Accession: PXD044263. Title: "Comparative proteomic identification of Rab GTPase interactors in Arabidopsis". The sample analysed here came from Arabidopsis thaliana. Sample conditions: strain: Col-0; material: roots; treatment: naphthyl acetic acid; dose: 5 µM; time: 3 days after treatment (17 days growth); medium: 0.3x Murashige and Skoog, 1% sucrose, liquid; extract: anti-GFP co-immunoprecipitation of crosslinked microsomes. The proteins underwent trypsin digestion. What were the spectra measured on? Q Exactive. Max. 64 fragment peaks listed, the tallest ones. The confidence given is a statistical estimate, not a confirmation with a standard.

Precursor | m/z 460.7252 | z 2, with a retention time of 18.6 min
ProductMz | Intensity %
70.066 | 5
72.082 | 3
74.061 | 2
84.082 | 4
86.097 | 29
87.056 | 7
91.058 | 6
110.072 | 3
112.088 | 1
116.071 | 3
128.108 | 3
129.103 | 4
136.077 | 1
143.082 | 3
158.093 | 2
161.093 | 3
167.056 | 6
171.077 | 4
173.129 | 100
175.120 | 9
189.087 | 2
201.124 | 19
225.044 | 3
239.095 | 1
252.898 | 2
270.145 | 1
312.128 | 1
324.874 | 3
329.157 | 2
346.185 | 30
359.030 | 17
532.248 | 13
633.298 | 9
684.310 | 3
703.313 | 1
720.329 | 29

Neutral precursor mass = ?
919.436 Da, found by subtracting 1.00728 from the m/z and multiplying the difference by 2.

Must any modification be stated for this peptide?
None.

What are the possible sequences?
SLSTADGNR, secure, 99%

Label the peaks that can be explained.
imm. T = 74.06; imm. L/I = 86.10; imm. N = 87.06; imm. R-NH3 = 112.09; y1-NH3+ = 158.09; internal ST-CO = 161.09; internal ST-H2O = 171.08; a2+ = 173.13; y1+ = 175.12; internal ST = 189.09; b2+ = 201.12; b3-H2O+ = 270.15; y3-NH3+ = 329.16; y3+ = 346.19; y5+ = 532.25; y6+ = 633.30; y7+ = 720.33